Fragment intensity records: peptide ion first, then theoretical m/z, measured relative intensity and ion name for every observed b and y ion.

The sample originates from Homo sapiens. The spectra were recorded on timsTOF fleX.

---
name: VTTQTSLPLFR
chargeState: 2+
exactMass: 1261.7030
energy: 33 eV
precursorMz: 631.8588
Mz: [532.324, 833.488, 941.530, 961.547, 1062.594, 1088.599, 1163.642]
relInt: [17.5, 71.4, 17.5, 96.8, 100.0, 19.0, 31.7]
assignment: ["y4+", "y7+", "b9+", "y8+", "y9+", "b10+", "y10+"]

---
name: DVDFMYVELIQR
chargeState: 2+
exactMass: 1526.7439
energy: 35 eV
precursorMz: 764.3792
Mz: [771.302, 920.520, 999.413, 1051.560, 1112.497]
relInt: [95.2, 97.6, 100.0, 95.2, 61.9]
assignment: ["b6+", "y7+", "b8+", "y8+", "b9+"]

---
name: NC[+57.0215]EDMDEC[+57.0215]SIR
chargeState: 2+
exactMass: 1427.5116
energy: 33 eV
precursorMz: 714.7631
Mz: [650.191, 765.218, 894.260, 910.376, 1025.403, 1154.445]
relInt: [100.0, 59.4, 54.7, 15.6, 73.4, 95.3]
assignment: ["b5+", "b6+", "b7+", "y7+", "y8+", "y9+"]

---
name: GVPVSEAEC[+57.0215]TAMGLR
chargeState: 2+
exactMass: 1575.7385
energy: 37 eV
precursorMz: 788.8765
Mz: [808.380, 929.403, 937.423, 1008.460, 1030.451, 1101.488, 1137.503, 1224.535]
relInt: [35.9, 36.7, 57.8, 100.0, 19.5, 47.7, 32.8, 32.8]
assignment: ["y7+", "b9+", "y8+", "y9+", "b10+", "b11+", "y10+", "y11+"]

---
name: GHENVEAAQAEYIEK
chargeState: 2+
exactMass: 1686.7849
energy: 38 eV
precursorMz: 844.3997
Mz: [737.321, 880.441, 936.417, 951.478, 1007.454, 1022.515, 1151.558]
relInt: [100.0, 53.2, 32.9, 13.9, 39.2, 59.5, 77.2]
assignment: ["b7+", "y7+", "b9+", "y8+", "b10+", "y9+", "y10+"]

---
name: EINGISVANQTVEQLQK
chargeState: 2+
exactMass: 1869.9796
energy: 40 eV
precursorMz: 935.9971
Mz: [713.383, 845.473, 898.463, 973.531, 1026.521, 1087.574, 1158.611, 1257.680]
relInt: [22.4, 44.9, 51.0, 100.0, 34.7, 93.9, 87.7, 46.9]
assignment: ["b7+", "y7+", "b9+", "y8+", "b10+", "y9+", "y10+", "y11+"]

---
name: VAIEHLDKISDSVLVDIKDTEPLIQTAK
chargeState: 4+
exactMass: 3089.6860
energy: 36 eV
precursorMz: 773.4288
Mz: [993.044, 1000.567, 1019.588, 1036.560, 1046.070, 1096.594, 1115.594, 1161.115]
relInt: [65.1, 19.7, 33.3, 100.0, 97.0, 50.0, 86.4, 72.7]
assignment: ["y18++", "y9+", "b9+", "y19++", "b19++", "b20++", "y10+", "b21++"]

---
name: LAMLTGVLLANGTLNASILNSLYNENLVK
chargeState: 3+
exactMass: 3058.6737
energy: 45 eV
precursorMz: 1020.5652
Mz: [710.396, 753.912, 789.430, 879.457, 912.559, 953.518, 982.028, 983.596, 992.541, 1039.050, 1074.568, 1079.573, 1097.639, 1131.110, 1193.616]
relInt: [19.5, 60.2, 31.3, 44.9, 11.0, 41.5, 38.1, 23.7, 33.9, 37.3, 37.3, 100.0, 25.4, 82.2, 62.7]
assignment: ["y12++", "y13++", "y14++", "y7+", "b9+", "y17++", "y18++", "b10+", "y8+", "y19++", "y20++", "y9+", "b11+", "y21++", "y10+"]

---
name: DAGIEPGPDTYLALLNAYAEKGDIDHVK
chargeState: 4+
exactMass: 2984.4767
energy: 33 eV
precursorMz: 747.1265
Mz: [730.362, 786.904, 843.446, 878.965, 935.507, 953.421, 1017.039, 1067.563, 1102.050, 1111.574, 1116.484, 1173.602]
relInt: [100.0, 77.1, 62.3, 82.0, 18.0, 16.4, 83.6, 62.3, 49.2, 91.8, 62.3, 37.7]
assignment: ["y13++", "y14++", "y15++", "y16++", "y17++", "b10+", "y18++", "y19++", "b21++", "y10+", "b11+", "y21++"]